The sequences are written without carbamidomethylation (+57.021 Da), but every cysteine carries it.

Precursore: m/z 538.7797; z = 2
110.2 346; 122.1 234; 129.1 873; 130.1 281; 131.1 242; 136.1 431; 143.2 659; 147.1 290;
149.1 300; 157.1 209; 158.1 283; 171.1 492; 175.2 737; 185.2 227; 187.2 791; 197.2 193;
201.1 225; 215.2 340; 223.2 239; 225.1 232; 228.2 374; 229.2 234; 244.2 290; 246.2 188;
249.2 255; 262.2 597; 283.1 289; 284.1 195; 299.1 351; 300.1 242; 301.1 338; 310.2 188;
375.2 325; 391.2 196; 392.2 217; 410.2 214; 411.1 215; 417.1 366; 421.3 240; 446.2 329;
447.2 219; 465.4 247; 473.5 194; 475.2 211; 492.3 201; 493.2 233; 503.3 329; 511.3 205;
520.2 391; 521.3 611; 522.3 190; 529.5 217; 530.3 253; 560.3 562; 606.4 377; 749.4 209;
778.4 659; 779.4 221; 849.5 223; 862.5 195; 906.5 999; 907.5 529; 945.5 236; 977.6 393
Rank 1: VAGAGDNAFVR, 99%
Bond coverage: 8 of 10; Protein match: RNA editing complex protein MP67 (Tb10.70.1750, Q38B71); Protein positions: 182-192; Species: Trypanosoma brucei
Assignments:
ion	m/z
y(9)	906.5
y(1)	175.2
y(7)	778.4
a(2)	143.2
y(9)+i	907.5
b(2)	171.1
y(10)	977.6
y(5)	606.4
b(3)	228.2
b(4)	299.1
y(1)-17	158.1
y(3)	421.3
y(8)	849.5
y(7)+i	779.4
y(1)-18	157.1
y(4)	492.3

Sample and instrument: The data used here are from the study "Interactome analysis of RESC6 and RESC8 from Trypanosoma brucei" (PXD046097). The sample under study is from Trypanosoma brucei. Conditions of this sample: strain: procyclic form 29-13; material: mitochondrial extract; extract: streptavidin pulldown of biotinylated proteins; genotype: RESC6-TurboID, RESC14 RNAi. Peptides were produced with trypsin as the protease. Precursors were fragmented using HCD; instrument: Orbitrap Fusion Lumos. Low-resolution MS/MS; allow 0.5 m/z on fragment masses.